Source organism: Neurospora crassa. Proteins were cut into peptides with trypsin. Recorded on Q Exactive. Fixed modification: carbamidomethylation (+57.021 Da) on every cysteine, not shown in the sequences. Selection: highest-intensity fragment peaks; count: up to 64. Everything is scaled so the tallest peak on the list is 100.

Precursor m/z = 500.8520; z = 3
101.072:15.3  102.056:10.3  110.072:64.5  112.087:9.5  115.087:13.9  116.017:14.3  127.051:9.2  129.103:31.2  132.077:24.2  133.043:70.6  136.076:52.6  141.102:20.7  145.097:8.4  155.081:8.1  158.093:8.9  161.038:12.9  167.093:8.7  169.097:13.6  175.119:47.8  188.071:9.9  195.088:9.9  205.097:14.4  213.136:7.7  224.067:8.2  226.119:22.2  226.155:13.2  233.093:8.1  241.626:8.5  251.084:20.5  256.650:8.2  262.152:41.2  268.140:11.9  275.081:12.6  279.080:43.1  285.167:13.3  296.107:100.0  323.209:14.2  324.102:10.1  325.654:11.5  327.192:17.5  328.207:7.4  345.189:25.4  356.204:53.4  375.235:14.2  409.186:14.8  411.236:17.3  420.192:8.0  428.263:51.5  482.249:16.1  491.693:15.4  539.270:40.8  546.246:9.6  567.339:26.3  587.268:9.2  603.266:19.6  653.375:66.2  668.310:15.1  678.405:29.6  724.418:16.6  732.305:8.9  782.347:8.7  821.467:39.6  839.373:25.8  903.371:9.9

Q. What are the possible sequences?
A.
1) CYNCGNEGHM[Oxidation]SR (confident, 99%)

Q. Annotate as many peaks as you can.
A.
102.056  immonium E
110.072  immonium H
112.087  immonium R-NH3
133.043  a1
136.076  immonium Y
158.093  y1-NH3
175.119  y1
205.097  y3^2+
262.152  y2
296.107  a2
324.102  b2
345.189  y3-CH4SO
409.186  y3
482.249  y4-CH4SO
539.270  y5-CH4SO
546.246  y4
603.266  y5
668.310  y6-CH4SO
732.305  y6
839.373  y8-CH4SO
903.371  y8

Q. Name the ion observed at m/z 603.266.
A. The ion y5 accounts for m/z 603.266: the last 5 residues (GHMSR), charge 1+.

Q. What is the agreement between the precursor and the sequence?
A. Referenced to the computed m/z of 500.8519, the error is +0.1 ppm.

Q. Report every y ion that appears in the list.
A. y1, y2, y3, y4, y5, y6 and y8.